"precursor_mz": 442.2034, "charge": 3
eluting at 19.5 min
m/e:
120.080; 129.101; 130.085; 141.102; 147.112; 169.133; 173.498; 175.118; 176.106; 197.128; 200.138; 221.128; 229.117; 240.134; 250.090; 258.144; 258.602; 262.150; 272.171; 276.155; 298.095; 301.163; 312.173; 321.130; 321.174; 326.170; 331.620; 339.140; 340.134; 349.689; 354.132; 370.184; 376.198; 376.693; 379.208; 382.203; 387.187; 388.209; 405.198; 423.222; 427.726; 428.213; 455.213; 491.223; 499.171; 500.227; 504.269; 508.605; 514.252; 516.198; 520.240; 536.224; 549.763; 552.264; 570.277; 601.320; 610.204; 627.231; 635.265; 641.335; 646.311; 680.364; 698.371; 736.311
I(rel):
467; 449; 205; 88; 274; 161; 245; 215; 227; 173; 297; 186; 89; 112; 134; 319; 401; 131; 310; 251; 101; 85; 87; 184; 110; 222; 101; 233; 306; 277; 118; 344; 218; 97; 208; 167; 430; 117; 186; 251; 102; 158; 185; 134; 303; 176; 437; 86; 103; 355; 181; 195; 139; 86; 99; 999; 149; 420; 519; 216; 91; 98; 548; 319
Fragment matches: 129.10 -> y1-H2O; 130.09 -> y1-NH3; 147.11 -> y1; 250.09 -> b4²⁺; 258.14 -> y2-H2O; 276.16 -> y2; 301.16 -> y5²⁺; 321.13 -> b3-H2O; 326.17 -> internal PVE; 339.14 -> b3; 349.69 -> y6²⁺; 354.13 -> b6-NH3²⁺; 387.19 -> y3-H2O; 405.20 -> y3; 423.22 -> internal PPVE; 455.21 -> internal PVEE; 499.17 -> b4; 504.27 -> y4; 552.26 -> internal PPVEE; 601.32 -> y5; 610.20 -> b5-NH3; 627.23 -> b5; 680.36 -> y6-H2O; 698.37 -> y6
What it could be:
  SNHC(cam)QPPVEEK - 99%
Elemental formula: C54H85N17O20S
Theoretical neutral mass: 1323.5877 Da
Error: +0.5 ppm
Matched intensity: 47%
Stretches of unproven order: S1-H3

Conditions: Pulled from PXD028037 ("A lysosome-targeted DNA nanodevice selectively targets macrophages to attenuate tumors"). Species: Mus musculus. Proteins were subjected to digestion with trypsin. Data were collected with HCD fragmentation on Orbitrap Fusion Lumos.